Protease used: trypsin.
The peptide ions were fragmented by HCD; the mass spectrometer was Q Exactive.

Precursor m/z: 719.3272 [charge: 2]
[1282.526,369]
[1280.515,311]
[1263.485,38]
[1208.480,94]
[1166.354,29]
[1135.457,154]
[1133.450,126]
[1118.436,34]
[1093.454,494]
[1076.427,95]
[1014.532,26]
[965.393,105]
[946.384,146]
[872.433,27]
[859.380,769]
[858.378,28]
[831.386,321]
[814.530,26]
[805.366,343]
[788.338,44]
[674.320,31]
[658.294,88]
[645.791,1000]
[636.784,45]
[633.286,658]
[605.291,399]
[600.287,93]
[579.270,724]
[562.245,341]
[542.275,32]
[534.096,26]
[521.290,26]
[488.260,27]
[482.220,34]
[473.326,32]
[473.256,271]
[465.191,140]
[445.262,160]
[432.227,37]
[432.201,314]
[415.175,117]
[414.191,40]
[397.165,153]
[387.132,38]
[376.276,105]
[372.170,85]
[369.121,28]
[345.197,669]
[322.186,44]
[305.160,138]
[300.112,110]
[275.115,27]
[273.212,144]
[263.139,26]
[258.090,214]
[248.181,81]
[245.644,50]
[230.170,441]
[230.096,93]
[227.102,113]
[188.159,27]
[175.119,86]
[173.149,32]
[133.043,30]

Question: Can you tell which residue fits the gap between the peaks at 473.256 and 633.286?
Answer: The separation is 160.030, consistent with cysteine (C) with carbamidomethylation at residue mass 160.031.

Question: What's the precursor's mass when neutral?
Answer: First m/z − 1.00728, then × 2: 1436.640 Da.

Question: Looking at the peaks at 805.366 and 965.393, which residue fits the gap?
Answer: It works out to 160.027, which fits cysteine (C) with carbamidomethylation (residue mass 160.031).

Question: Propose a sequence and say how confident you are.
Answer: [TMT6plex]-DQC[Carbamidomethyl]PEPC[Carbamidomethyl]RF [confident]

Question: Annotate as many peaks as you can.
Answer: 322.186: y2, 482.220: y3, 579.270: y4, 805.366: y6, 965.393: y7, 1093.454: y8, 345.197: b1, 473.256: b2, 633.286: b3, 859.380: b5, 636.784: b8 2+, 305.160: y2-NH3, 465.191: y3-NH3, 562.245: y4-NH3, 788.338: y6-NH3, 1076.427: y8-NH3, 445.262: a2, 605.291: a3, 831.386: a5, 227.102: internal PE, 230.096: internal C[Carbamidomethyl]P-CO, 258.090: internal C[Carbamidomethyl]P, 369.121: internal C[Carbamidomethyl]PE-H2O, 387.132: internal C[Carbamidomethyl]PE, 414.191: internal PC[Carbamidomethyl]R, 133.043: immonium C(cam), 230.170: cleaved tag

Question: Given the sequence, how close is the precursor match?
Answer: A theoretical m/z of 719.3263 puts the error at +1.3 ppm.

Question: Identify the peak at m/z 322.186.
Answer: Peak at m/z 322.186, assigned y2: the last 2 residues (RF), charge 1+.

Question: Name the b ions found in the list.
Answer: b1, b2, b3, b5 and b8.